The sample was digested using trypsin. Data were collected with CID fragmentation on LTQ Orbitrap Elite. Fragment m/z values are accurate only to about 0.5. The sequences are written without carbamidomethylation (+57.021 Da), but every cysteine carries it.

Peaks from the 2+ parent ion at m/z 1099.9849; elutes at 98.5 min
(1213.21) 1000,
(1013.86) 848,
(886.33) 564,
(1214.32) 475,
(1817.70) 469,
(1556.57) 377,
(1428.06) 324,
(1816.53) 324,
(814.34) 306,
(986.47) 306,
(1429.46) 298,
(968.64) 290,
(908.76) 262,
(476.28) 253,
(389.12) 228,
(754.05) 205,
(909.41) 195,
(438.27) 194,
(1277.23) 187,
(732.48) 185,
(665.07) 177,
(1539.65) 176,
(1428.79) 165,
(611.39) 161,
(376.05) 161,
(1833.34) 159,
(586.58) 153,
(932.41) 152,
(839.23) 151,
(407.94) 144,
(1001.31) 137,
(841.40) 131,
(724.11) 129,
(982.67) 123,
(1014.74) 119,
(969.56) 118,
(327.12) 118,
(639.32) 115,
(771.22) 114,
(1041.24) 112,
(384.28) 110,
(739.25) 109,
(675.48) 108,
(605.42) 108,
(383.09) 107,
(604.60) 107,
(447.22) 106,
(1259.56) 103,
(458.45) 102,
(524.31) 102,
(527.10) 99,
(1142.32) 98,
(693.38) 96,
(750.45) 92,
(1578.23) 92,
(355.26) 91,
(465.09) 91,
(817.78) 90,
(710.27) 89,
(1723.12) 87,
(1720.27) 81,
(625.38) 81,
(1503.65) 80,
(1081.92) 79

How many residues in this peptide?
Residues: 18.

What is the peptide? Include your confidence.
#1 ATPLPYQSQPDDSCDWYR: almost certain

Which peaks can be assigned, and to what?
a4 355.26; b4 383.09; y3 524.31; b6-H2O 625.38; y4 639.32; b7 771.22; b8-NH3 841.40; y6 886.33; y14++ 908.76; b9 986.47; y7 1001.31; y16++ 1013.86; y9 1213.21; y9 isotope 1214.32; y12 1556.57; y14 1816.53

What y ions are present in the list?
y3, y4, y6, y7, y9, y12, y14 and y16.